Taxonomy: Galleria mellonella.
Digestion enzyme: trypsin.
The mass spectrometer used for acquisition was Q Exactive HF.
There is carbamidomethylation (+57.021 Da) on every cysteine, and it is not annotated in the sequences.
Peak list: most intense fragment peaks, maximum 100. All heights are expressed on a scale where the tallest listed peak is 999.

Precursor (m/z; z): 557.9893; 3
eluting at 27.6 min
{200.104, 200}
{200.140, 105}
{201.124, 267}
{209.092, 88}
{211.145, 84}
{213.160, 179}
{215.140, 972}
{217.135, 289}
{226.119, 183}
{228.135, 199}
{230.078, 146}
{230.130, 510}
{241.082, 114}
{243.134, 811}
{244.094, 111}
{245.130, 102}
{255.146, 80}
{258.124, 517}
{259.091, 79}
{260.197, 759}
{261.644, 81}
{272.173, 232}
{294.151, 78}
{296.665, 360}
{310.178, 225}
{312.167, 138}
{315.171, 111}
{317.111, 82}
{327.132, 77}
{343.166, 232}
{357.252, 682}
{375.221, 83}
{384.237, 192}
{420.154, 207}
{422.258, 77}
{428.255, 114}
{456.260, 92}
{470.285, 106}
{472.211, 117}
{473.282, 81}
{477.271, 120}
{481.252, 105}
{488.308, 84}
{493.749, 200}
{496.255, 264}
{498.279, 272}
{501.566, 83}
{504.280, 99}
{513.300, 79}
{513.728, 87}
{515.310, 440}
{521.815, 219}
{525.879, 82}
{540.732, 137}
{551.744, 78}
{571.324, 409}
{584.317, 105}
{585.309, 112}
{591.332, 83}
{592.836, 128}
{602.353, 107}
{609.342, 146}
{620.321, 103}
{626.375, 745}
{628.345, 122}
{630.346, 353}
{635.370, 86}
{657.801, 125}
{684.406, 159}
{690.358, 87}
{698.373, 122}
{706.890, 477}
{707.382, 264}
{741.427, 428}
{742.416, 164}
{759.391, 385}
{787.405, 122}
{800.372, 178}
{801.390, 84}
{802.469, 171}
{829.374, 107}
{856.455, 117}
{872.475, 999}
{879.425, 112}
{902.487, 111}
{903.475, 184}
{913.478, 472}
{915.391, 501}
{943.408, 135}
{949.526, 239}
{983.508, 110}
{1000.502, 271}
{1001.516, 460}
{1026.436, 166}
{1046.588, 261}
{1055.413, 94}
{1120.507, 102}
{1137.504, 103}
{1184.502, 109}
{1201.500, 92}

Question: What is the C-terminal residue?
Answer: The residue is lysine (K).

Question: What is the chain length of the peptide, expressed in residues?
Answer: The peptide is 14 residues long.

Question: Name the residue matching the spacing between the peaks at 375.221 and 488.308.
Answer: With a residue mass of 113.084, leucine or isoleucine (L/I) matches the gap of 113.087.

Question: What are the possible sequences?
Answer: RLNNKPFTVNIDIK
How sure: almost certain, 99%
Next best: nothing close

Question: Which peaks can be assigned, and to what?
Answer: 260.197 y2, 375.221 y3, 384.237 b3, 470.285 a4, 477.271 b8-18^2+, 481.252 b4-17, 488.308 y4, 498.279 b4, 584.317 b10-17^2+, 592.836 b10^2+, 602.353 y5, 609.342 b5-17, 626.375 b5, 698.373 b12-17^2+, 706.890 b12^2+, 802.469 y7, 949.526 y8, 1046.588 y9